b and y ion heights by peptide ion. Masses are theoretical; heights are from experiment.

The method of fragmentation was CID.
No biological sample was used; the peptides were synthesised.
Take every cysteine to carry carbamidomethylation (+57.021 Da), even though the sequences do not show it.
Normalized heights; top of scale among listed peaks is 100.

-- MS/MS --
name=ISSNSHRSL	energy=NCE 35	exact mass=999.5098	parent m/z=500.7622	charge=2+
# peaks
201.123;6[b2]  219.134;4[y2]  256.651;3[y4(2+)]
288.155;1[b3]  300.167;4[y5(2+)]  313.648;1[b6(2+)]
357.188;7[y6(2+)]  375.235;14[y3]  391.699;31[b7(2+)]
400.704;60[y7(2+)]  402.198;5[b4]  435.215;17[b8(2+)]
444.220;100[y8(2+)]  489.230;9[b5]  512.294;16[y4]
599.326;13[y5]  626.289;9[b6]  713.369;16[y6]
782.390;6[b7]  800.401;16[y7]  869.422;2[b8]
887.433;8[y8]

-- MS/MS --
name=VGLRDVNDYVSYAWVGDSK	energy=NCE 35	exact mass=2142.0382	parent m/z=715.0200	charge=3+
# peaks
234.145;9[y2]  349.172;20[y3]  377.714;3[b7(2+)]
406.193;30[y4]  426.282;3[b4]  435.227;8[b8(2+)]
463.224;6[y8(2+)]  505.262;26[y5]  506.740;14[y9(2+)]
516.759;30[b9(2+)]  541.309;4[b5]  556.275;10[y10(2+)]
566.293;36[b10(2+)]  609.809;15[b11(2+)]  637.806;3[y11(2+)]
640.378;6[b6]  691.341;100[y6]  695.320;6[y12(2+)]
726.859;11[b13(2+)]  754.421;4[b7]  762.378;69[y7]
801.875;2[y14(2+)]  819.899;35[b14(2+)]  859.389;2[y15(2+)]
869.448;70[b8]  897.944;49[b16(2+)]  925.441;32[y8]
937.439;6[y16(2+)]  955.458;23[b17(2+)]  993.981;2[y17(2+)]
998.974;5[b18(2+)]  1012.473;90[y9]  1022.492;1[y18(2+)]
1032.511;29[b9]  1111.542;16[y10]  1131.579;14[b10]
1218.611;4[b11]  1452.712;2[b13]

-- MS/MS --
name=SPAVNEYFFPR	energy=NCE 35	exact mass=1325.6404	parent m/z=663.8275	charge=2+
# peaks
256.129;20[b3]  272.172;20[y2]  355.198;18[b4]
419.240;34[y3]  429.711;2[y6(2+)]  469.241;5[b5]
486.732;2[y7(2+)]  536.267;3[y8(2+)]  566.309;24[y4]
571.785;4[y9(2+)]  598.283;14[b6]  620.311;24[y10(2+)]
729.372;37[y5]  761.346;6[b7]  858.414;23[y6]
908.415;13[b8]  972.457;100[y7]  1055.483;11[b9]
1071.526;25[y8]  1142.563;11[y9]  1152.536;3[b10]

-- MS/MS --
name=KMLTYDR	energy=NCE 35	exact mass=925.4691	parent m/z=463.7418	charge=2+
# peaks
175.119;10[y1]  260.143;5[b2]  290.146;1[y2]
373.227;5[b3]  453.209;7[y3]  474.274;1[b4]
554.257;28[y4]  667.341;80[y5]  752.365;13[b6]
798.381;100[y6]

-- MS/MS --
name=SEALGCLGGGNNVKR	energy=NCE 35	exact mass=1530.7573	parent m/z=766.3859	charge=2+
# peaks
217.082;2[b2]  288.119;19[b3]  303.214;7[y2]
372.709;3[y7(2+)]  401.203;4[b4]  402.282;5[y3]
458.225;4[b5]  516.325;6[y4]  537.777;11[y10(2+)]
566.288;24[y11(2+)]  618.255;5[b6]  622.830;48[y12(2+)]
630.368;5[y5]  658.349;90[y13(2+)]  679.330;2[b14(2+)]
687.390;13[y6]  722.870;3[y14(2+)]  731.339;9[b7]
744.411;33[y7]  788.361;1[b8]  801.433;100[y8]
845.382;1[b9]  914.517;43[y9]  1016.447;2[b11]
1074.547;20[y10]  1130.490;2[b12]  1131.569;61[y11]
1229.558;8[b13]  1244.653;6[y12]  1315.690;3[y13]
1357.653;6[b14]

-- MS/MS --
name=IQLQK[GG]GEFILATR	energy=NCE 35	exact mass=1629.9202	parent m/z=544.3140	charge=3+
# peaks
175.119;4[y1]  230.648;2[y4(2+)]  242.150;29[b2]
276.167;10[y2]  287.190;2[y5(2+)]  347.204;57[y3]
355.234;17[b3]  360.724;10[y6(2+)]  363.219;2[b5(2+)]
453.756;2[y8(2+)]  456.251;14[b7(2+)]  460.288;100[y4]
483.293;23[b4]  529.785;29[b8(2+)]  573.372;48[y5]
574.825;20[y9(2+)]  586.327;63[b9(2+)]  638.854;11[y10(2+)]
642.869;27[b10(2+)]  678.388;14[b11(2+)]  695.396;88[y11(2+)]
720.440;25[y6]  725.430;6[b5]  728.912;9[b12(2+)]
759.425;18[y12(2+)]  782.452;3[b6]  849.483;2[y7]
906.504;5[y8]  911.495;9[b7]  1058.563;5[b8]
1171.647;1[b9]

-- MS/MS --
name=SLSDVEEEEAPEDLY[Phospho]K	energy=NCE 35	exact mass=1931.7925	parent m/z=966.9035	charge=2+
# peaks
390.142;10[y2]  403.182;1[b4]  502.251;3[b5]
503.227;5[y3]  618.253;8[y4]  631.293;4[b6]
747.296;1[y5]  760.336;8[b7]  765.816;3[y12(2+)]
844.349;100[y6]  866.845;8[y14(2+)]  889.379;11[b8]
915.386;43[y7]  923.388;2[y15(2+)]  1018.421;13[b9]
1044.429;10[y8]  1089.458;25[b10]  1173.471;11[y9]
1302.514;9[y10]  1315.554;3[b12]  1430.581;2[b13]
1431.556;11[y11]  1530.625;1[y12]  1543.665;4[b14]
1645.652;1[y13]  1786.694;1[b15]

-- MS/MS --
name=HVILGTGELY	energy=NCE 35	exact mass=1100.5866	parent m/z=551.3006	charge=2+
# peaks
182.081;21[y1]  295.165;16[y2]  339.700;1[b7(2+)]
350.219;5[b3]  404.222;15[b8(2+)]  424.208;2[y3]
460.764;100[b9(2+)]  463.303;9[b4]  481.229;6[y4]
520.324;4[b5]  582.277;2[y5]  621.372;8[b6]
639.298;7[y6]  678.393;4[b7]  752.383;6[y7]
807.436;54[b8]  920.520;63[b9]

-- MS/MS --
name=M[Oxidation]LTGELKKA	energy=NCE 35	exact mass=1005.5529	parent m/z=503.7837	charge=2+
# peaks
218.150;34[y2]  261.127;59[b2]  346.245;12[y3]
362.174;16[b3]  373.724;9[y7(2+)]  395.212;6[b7(2+)]
419.196;3[b4]  430.266;6[y8(2+)]  459.329;100[y4]
548.238;9[b5]  588.372;6[y5]  645.393;44[y6]
661.323;22[b6]  746.441;91[y7]  789.417;34[b7]
859.525;6[y8]

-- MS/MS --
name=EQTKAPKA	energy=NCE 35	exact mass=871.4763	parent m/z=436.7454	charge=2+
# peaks
315.203;100[y3]  359.156;67[b3]  386.240;100[y4]
392.222;67[b7(2+)]  615.382;67[y6]